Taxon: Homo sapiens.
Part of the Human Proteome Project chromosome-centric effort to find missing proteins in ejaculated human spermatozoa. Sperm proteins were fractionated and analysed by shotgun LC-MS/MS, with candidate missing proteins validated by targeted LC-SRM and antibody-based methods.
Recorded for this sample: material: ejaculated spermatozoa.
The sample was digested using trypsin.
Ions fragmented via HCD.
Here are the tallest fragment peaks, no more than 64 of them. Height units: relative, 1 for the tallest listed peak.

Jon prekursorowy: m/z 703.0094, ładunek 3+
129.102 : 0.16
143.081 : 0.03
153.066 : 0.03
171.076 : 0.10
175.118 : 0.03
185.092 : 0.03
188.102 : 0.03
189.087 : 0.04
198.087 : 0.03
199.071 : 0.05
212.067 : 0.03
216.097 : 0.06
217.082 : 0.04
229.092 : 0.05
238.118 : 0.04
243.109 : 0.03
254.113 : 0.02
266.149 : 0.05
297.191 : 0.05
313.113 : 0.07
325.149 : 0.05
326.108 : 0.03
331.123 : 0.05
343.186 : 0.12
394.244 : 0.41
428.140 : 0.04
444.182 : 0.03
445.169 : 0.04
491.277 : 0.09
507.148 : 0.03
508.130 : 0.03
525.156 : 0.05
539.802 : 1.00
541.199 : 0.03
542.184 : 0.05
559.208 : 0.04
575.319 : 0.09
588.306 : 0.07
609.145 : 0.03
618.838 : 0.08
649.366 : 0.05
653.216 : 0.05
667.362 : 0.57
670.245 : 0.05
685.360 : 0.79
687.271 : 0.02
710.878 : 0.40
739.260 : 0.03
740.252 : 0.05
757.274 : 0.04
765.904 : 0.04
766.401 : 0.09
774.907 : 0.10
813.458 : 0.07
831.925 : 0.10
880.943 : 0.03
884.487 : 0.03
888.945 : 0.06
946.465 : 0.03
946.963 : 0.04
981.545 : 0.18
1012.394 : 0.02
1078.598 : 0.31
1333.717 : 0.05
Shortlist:
  NTN[Deamidated]NNQSPSAPPAKPPSTQR | fairly high
  N[Deamidated]TNNNQSPSAPPAKPPSTQR | very low
Localization is not certain.
Elemental formula: C86H139N29O33; Theoretical neutral mass: 2106.0090 Da; Taxon: Homo sapiens; Observed mass: 2106.006 Da; Stretches of unproven order: N1-T2, P16-Q19
Peaks accounted for (best match): y1 (175.118), y5 (588.306), y6 (685.360), y6²⁺ (343.186), y7 (813.458), y8 (884.487), y9 (981.545), y9²⁺ (491.277), y10 (1078.598), y10²⁺ (539.802), y11²⁺ (575.319), y12²⁺ (618.838), y13 (1333.717), y13²⁺ (667.362), y14²⁺ (710.878), y15²⁺ (774.907), y16²⁺ (831.925), y17²⁺ (888.945), y18²⁺ (946.465), b2 (216.097), b3 (331.123), b4 (445.169), b5 (559.208), b6 (687.271), y15-H2O²⁺ (765.904), y15-NH3²⁺ (766.401), b2-H2O (198.087), b2-NH3 (199.071), b3-H2O (313.113), b4-NH3 (428.140), b5-H2O (541.199), b5-NH3 (542.184), b6-NH3 (670.245), b7-NH3 (757.274), b10-NH3 (1012.394), a2 (188.102), ST-H2O internal (171.076), SP internal (185.092), ST internal (189.087), TN[Deamidated] internal (217.082), NN internal (229.092), NQ internal (243.109), APP internal (266.149), PAK internal (297.191), PPAK internal (394.244), NNQS internal (444.182), y18²⁺ isotope (946.963)